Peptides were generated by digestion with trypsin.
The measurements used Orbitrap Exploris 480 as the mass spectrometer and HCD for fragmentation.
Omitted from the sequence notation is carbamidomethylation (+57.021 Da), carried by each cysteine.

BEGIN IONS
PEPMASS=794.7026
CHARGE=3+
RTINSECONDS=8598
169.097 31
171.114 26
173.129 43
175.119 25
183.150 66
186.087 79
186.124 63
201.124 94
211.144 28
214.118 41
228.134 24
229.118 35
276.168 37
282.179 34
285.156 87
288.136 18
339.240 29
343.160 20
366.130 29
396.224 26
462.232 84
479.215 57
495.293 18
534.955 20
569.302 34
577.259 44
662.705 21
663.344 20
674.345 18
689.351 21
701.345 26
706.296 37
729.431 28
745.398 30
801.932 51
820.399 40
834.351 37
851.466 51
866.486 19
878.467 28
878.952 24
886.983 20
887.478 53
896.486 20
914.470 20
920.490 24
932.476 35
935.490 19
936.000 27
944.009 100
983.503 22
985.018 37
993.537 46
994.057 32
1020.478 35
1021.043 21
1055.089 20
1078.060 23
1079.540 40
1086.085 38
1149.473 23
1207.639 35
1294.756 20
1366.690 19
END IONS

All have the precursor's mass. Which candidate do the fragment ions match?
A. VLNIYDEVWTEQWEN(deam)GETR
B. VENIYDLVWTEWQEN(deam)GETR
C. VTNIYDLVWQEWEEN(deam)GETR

(B)
Series b and y, matched ions: 6 for A, 10 for B and 6 for C.

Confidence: 99%
Ion assignments: 175.119 -> y1, 201.124 -> a2, 229.118 -> b2, 276.168 -> y2, 343.160 -> b3, 462.232 -> y4, 577.259 -> y5, 706.296 -> y6, 834.351 -> y7, 1020.478 -> y16^2+, 1149.473 -> y9